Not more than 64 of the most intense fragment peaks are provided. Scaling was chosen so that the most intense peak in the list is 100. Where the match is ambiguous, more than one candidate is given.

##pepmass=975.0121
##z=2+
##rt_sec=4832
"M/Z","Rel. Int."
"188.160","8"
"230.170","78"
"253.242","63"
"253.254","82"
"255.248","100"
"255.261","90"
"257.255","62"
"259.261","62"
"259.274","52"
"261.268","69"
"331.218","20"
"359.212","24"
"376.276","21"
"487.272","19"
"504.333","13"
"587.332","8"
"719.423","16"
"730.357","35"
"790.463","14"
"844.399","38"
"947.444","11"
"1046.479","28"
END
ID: (+229.16)-EQQDNMALASQQK(+229.16)
Confidence in the match: 0.99
Modified residues: a TMT 6/10/11-plex tag on the N-terminus and a TMT 6/10/11-plex tag on K13; Precursor mass error: +0.3 ppm; Intensity explained: 34%
Assigned peaks: 230.170 intact tag, 331.218 a(1), 359.212 b(1), 376.276 y(1), 487.272 b(2), 504.333 y(2), 587.332 a(3), 719.423 y(4), 730.357 b(4), 790.463 y(5), 844.399 b(5), 1046.479 b(7)

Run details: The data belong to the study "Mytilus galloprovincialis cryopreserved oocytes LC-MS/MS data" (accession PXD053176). The sample analysed here came from Mytilus galloprovincialis. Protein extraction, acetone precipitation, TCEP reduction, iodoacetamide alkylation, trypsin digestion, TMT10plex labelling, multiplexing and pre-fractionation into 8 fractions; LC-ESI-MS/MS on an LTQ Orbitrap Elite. Digest: trypsin. The mass spectrometer used for acquisition was LTQ Orbitrap Elite.